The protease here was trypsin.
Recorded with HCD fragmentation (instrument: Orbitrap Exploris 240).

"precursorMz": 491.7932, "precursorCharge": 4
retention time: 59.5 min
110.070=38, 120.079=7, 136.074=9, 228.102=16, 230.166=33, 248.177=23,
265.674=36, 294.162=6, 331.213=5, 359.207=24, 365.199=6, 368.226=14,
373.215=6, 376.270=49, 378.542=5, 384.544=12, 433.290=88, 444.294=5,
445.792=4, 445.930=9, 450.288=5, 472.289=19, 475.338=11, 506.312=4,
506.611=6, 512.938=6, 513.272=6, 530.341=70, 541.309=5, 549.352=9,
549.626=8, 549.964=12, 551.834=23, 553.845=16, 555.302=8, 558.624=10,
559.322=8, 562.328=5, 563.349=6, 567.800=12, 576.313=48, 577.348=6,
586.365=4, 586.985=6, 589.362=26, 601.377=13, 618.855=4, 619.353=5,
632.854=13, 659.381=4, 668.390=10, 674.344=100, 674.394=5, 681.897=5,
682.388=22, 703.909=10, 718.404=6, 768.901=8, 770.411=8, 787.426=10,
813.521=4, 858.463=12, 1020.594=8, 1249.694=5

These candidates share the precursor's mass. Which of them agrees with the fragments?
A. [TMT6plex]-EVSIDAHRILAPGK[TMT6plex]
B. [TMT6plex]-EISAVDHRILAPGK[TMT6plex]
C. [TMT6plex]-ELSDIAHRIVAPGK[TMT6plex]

Choose C, [TMT6plex]-ELSDIAHRIVAPGK[TMT6plex]. Match counts for b and y ions: 7 for A, 9 for B and 17 for C.

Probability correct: 99%
Matched peaks:
y1+ 376.270
y2+ 433.290
y3+ 530.341
y3++ 265.674
y4+ 601.377
y6+ 813.521
y8++ 553.845
y9++ 589.362
b1+ 359.207
b2+ 472.289
b3+ 559.322
b4+ 674.344
b5+ 787.426
b6+ 858.463
b8++ 576.313
b8+++ 384.544
b9++ 632.854
b10++ 682.388
b3-H2O+ 541.309
b8-NH3++ 567.800
a1+ 331.213
a2+ 444.294
int(HR) 294.162
int(AHR) 365.199
int(HRIV) 506.312
imm(H) 110.070
tag ion 230.166